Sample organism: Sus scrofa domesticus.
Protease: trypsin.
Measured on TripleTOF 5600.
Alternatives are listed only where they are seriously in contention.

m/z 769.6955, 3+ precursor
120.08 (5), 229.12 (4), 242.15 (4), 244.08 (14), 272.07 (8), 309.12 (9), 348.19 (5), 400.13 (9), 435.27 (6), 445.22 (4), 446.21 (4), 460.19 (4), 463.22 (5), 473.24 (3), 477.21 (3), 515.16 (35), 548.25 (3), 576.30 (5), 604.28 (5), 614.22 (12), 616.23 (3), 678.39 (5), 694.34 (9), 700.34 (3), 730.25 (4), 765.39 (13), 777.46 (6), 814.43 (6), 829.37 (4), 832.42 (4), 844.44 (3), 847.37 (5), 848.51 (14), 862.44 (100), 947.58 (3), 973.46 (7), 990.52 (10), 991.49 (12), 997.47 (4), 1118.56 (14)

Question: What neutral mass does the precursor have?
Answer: Take the m/z, subtract 1.00728, multiply what remains by 3, and you get 2306.065 Da.

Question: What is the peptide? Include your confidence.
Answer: [Gln->pyro-Glu]-QC[Carbamidomethyl]QDVDLSFLQQPAGSDLFR
P(correct): 0.99

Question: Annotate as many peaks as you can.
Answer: 120.08: imm. F, 229.12: int(DL), 272.07: b2, 348.19: int(LSF), 400.13: b3, 435.27: y3, 463.22: int(DLSF), 515.16: b4, 614.22: b5, 694.34: y6, 765.39: y7, 844.44: y8-H2O, 862.44: y8, 973.46: y9-NH3, 990.52: y9, 1118.56: y10

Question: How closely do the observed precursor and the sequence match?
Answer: Theoretical m/z = 769.6952, thus error = +0.4 ppm.

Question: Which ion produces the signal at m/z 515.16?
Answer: The m/z 515.16 peak is b4, meaning the first 4 residues (QCQD), charge 1+.

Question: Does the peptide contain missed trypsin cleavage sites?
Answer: Zero missed sites.